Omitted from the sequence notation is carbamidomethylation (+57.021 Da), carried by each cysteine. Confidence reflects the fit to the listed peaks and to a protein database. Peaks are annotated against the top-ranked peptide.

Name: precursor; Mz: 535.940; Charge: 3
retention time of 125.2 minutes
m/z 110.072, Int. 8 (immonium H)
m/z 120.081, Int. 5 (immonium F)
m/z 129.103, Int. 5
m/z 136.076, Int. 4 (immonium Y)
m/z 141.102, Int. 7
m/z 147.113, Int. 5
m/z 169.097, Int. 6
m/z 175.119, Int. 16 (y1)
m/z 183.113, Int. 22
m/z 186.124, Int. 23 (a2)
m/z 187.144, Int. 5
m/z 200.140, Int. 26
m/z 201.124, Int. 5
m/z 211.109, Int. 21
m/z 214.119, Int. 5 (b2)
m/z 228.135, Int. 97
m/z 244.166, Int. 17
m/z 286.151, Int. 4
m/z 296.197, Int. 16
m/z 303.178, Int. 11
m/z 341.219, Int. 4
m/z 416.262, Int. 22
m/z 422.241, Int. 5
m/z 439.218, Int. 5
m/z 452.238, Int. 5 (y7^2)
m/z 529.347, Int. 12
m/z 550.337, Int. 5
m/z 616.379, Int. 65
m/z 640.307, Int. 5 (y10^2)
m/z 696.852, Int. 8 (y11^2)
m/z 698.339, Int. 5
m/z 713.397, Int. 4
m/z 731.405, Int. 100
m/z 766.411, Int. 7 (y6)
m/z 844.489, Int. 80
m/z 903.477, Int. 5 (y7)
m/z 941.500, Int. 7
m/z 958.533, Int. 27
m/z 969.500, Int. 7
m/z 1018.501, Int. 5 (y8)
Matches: {"NVLNFDHSDLIYR": "90%"}
Modified residues: none
Chemical formula: C72H108N20O22
Calculated mass: 1604.7947 Da
Cleavages seen: 6 of 12
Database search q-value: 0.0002
Measured neutral mass: 1604.798 Da
Specificity: one end was not made by the enzyme

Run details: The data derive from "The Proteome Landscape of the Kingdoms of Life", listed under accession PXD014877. Proteins were cut into peptides with trypsin. Measured on Q Exactive (HCD).